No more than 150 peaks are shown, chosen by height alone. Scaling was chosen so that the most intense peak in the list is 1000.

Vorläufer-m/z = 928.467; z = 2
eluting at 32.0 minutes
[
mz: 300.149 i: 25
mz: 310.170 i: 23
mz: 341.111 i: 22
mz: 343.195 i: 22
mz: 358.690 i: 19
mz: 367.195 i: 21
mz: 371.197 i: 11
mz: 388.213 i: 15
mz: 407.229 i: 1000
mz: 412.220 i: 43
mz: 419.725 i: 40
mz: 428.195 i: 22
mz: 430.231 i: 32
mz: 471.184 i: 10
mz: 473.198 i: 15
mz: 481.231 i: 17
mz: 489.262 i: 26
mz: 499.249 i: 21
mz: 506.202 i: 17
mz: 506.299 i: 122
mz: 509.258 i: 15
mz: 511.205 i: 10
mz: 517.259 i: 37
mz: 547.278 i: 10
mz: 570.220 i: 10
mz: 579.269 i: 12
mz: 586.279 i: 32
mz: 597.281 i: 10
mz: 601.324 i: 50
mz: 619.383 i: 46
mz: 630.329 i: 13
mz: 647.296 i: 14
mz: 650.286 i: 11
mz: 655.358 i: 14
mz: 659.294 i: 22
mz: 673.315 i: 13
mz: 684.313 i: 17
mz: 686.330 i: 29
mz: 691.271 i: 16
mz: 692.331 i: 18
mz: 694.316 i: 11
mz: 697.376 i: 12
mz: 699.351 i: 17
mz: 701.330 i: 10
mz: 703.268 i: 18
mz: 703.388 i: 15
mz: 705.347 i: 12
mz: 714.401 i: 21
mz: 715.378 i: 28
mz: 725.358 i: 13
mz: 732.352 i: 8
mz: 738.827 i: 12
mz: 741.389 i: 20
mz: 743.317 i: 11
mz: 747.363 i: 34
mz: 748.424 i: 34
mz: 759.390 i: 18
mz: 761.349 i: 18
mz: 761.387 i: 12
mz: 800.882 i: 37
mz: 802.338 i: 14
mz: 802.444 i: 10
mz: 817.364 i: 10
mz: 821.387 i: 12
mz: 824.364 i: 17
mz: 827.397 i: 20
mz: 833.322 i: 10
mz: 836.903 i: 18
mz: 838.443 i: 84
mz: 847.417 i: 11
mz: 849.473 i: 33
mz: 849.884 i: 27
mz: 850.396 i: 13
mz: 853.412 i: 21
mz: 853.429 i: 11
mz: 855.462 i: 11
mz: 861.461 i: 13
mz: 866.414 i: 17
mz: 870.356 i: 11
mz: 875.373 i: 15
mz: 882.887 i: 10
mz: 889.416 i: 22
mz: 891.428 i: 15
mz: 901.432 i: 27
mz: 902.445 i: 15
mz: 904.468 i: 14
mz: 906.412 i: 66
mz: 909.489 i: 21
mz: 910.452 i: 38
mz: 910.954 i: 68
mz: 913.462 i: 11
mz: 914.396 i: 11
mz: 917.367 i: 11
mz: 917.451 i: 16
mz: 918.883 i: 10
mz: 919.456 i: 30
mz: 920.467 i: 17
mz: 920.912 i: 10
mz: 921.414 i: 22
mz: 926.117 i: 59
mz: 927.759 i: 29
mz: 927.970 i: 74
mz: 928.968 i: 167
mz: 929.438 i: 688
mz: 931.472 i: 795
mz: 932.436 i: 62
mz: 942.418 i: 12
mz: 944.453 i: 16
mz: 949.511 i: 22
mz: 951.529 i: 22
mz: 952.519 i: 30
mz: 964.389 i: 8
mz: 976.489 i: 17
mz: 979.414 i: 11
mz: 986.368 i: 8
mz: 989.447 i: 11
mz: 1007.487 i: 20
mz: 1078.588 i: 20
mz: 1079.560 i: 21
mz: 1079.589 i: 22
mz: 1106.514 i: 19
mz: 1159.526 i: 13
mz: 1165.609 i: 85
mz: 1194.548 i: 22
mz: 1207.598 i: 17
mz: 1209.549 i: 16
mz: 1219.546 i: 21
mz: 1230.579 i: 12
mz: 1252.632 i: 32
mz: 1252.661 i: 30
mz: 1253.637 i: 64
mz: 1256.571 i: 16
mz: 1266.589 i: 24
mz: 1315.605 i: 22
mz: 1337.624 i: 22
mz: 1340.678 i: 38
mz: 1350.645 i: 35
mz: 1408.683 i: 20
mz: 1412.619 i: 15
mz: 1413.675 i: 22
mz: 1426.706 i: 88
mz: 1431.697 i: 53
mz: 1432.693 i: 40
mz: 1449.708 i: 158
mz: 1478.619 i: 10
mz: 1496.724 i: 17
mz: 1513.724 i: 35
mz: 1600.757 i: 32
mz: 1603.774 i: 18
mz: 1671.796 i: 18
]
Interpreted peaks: 310.170 y2; 407.229 y3; 506.299 y4; 619.383 y5; 748.424 y6; 849.473 y7; 1078.588 y9; 1165.609 y10; 1252.632 y11; 1426.706 y13; 1513.724 y14; 1600.757 y15; 800.882 y15++; 1671.796 y16; 343.195 b4; 430.231 b5; 517.259 b6; 906.412 b10; 1350.645 b14; 1449.708 b15; 489.262 y4-NH3; 1408.683 y13-H2O; 705.347 y13-NH3++; 1496.724 y14-NH3; 827.397 y16-H2O++; 412.220 b5-H2O; 499.249 b6-H2O; 586.279 b7-H2O; 673.315 b8-H2O; 989.447 b11-H2O; 1219.546 b13-H2O; 1431.697 b15-H2O; 919.456 parent-H2O++; 1079.589 y9 iso1; 1432.693 b15-H2O iso1
Proposed peptide: AIASSSSSSQTTELVPYK
How sure: 99%
Matched intensity: 38%
Bonds covered: 15 of 17
Precursor neutral mass: 1854.919 Da

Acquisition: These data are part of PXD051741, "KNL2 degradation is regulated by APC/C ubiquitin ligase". Species sampled: Arabidopsis thaliana. Conditions of this sample: extract: IgG bead affinity purification, in-gel tryptic digest. Enzyme used for proteolysis: trypsin. Instrument used: maXis.